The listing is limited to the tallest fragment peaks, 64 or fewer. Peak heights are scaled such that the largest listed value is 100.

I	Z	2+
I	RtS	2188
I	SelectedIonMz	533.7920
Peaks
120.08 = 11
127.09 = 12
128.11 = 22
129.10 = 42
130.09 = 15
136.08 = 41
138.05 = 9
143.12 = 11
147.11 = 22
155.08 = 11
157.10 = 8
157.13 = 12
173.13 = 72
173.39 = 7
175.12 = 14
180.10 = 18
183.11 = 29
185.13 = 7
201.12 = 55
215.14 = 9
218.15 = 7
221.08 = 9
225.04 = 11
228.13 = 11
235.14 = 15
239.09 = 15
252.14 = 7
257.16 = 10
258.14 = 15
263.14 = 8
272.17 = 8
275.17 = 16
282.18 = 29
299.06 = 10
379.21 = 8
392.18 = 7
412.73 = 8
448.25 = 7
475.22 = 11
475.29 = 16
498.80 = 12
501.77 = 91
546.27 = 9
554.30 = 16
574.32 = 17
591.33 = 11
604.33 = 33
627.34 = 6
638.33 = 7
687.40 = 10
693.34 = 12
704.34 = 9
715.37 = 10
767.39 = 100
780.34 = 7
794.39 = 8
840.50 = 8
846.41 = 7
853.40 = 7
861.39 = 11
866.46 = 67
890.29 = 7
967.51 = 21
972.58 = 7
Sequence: VTVYETVQK
Estimated confidence: 0.99
Mods: none
Elemental formula: C48H79N11O16
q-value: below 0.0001
Neutral mass: 1065.569 Da
Assigned peaks: y1-H2O (129.10); y1-NH3 (130.09); immonium Y (136.08); y1 (147.11); a2 (173.13); b2-H2O (183.11); b2 (201.12); int(VQ) (228.13); int(VY-CO) (235.14); y2-H2O (257.16); y2-NH3 (258.14); int(VY) (263.14); y2 (275.17); b3-H2O (282.18); int(VYE) (392.18); y4 (475.29); y5 (604.33); y6 (767.39); y7 (866.46); y8 (967.51)

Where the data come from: Conditions of this sample: organism: human gut microbiota; material: fecal microbes (stool). Protein cleavage by trypsin. The peptide ions were fragmented by HCD; the mass spectrometer was Orbitrap Fusion.